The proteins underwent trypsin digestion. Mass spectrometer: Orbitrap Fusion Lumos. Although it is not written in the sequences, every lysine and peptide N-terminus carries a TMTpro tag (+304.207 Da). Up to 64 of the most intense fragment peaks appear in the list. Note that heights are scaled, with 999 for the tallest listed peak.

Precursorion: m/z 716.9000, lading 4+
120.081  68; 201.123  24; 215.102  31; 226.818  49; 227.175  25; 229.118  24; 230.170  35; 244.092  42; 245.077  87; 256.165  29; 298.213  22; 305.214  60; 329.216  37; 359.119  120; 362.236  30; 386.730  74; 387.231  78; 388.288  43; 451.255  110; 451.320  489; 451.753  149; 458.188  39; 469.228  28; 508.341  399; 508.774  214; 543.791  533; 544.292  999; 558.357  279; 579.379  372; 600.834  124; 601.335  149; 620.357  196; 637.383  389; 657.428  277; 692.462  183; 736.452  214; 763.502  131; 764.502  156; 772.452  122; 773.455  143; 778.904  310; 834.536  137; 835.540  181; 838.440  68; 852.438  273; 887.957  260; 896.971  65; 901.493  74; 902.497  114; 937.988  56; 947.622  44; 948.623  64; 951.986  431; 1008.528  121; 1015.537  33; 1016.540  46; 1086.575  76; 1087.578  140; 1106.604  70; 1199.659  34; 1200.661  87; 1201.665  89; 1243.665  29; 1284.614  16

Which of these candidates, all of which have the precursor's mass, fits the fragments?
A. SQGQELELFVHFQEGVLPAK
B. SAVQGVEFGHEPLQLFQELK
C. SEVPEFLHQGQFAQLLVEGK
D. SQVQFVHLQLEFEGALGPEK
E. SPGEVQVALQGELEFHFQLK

Pick C, SEVPEFLHQGQFAQLLVEGK.

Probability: 99%
Peak labels: y1 (451.320), y2 (508.341), y3 (637.383), y4 (736.452), b3 (620.357), b7 (1106.604), b8 (1243.665), b11++ (778.904), b12++ (852.438), b13++ (887.957), b14++ (951.986), b15++ (1008.528), F immonium (120.081), tag ion (305.214)
Another precursor seems to contribute: GPVVDENALIAALQK [z=3] - b3 (558.357), y2 (579.379), b4 (657.428), y3 (692.462), y4 (763.502), b5 (772.452), y5 (834.536), b6 (901.493), y6 (947.622), b7 (1015.537), b8 (1086.575), b9 (1199.659)